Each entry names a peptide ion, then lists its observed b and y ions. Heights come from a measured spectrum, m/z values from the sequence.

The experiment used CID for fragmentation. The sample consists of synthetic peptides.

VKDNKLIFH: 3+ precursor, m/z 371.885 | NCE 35
(156.077 : 150) (y1)
(208.618 : 40) (y3++)
(228.171 : 130) (b2)
(229.124 : 30) (b4++)
(265.160 : 150) (y4++)
(293.171 : 80) (b5++)
(303.145 : 140) (y2)
(329.208 : 40) (y5++)
(343.198 : 480) (b3)
(349.713 : 230) (b6++)
(386.229 : 999) (y6++)
(406.255 : 20) (b7++)
(416.229 : 300) (y3)
(443.743 : 509) (y7++)
(457.241 : 40) (b4)
(479.790 : 60) (b8++)
(507.790 : 420) (y8++)
(529.313 : 250) (y4)
(585.336 : 120) (b5)

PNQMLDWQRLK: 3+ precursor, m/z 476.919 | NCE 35
(147.113 : 10) (y1)
(212.103 : 80) (b2)
(260.197 : 20) (y2)
(340.162 : 90) (b3)
(365.722 : 999) (y5++)
(416.298 : 70) (y3)
(423.235 : 100) (y6++)
(479.777 : 10) (y7++)
(544.357 : 110) (y4)
(545.297 : 160) (y8++)
(584.286 : 50) (b5)
(585.280 : 80) (b9++)
(609.327 : 190) (y9++)
(641.822 : 30) (b10++)
(666.348 : 500) (y10++)
(699.313 : 250) (b6)
(730.436 : 80) (y5)
(845.463 : 40) (y6)
(958.547 : 10) (y7)

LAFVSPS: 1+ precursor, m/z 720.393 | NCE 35
(203.103 : 20) (y2)
(290.135 : 130) (y3)
(332.197 : 110) (b3)
(389.203 : 50) (y4)
(431.265 : 170) (b4)
(518.297 : 999) (b5)
(536.271 : 80) (y5)
(607.309 : 10) (y6)
(615.350 : 80) (b6)

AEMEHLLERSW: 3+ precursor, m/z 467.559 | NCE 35
(201.087 : 80) (b2)
(412.702 : 10) (b7++)
(448.230 : 10) (y3)
(470.754 : 10) (y7++)
(535.275 : 40) (y8++)
(577.273 : 40) (y4)
(598.229 : 10) (b5)
(600.795 : 999) (y9++)
(665.316 : 50) (y10++)
(690.357 : 20) (y5)

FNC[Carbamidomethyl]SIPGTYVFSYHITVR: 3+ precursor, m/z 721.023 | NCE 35
(262.119 : 20) (b2)
(422.149 : 20) (b3)
(509.181 : 10) (b4)
(622.265 : 50) (b5)
(625.378 : 10) (y5)
(642.840 : 10) (y10++)
(693.364 : 20) (y11++)
(770.401 : 999) (y13++)
(788.441 : 40) (y6)
(826.943 : 90) (y14++)
(870.459 : 180) (y15++)
(950.475 : 220) (y16++)
(1022.542 : 20) (y8)

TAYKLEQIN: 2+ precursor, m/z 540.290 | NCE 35
(173.092 : 110) (b2)
(246.145 : 160) (y2)
(336.155 : 70) (b3)
(353.692 : 30) (b6++)
(374.203 : 150) (y3)
(417.721 : 160) (b7++)
(454.248 : 90) (y7++)
(464.250 : 280) (b4)
(474.263 : 689) (b8++)
(489.766 : 40) (y8++)
(503.246 : 120) (y4)
(577.334 : 140) (b5)
(616.330 : 140) (y5)
(706.377 : 350) (b6)
(744.425 : 190) (y6)
(834.436 : 769) (b7)
(907.488 : 729) (y7)
(947.520 : 999) (b8)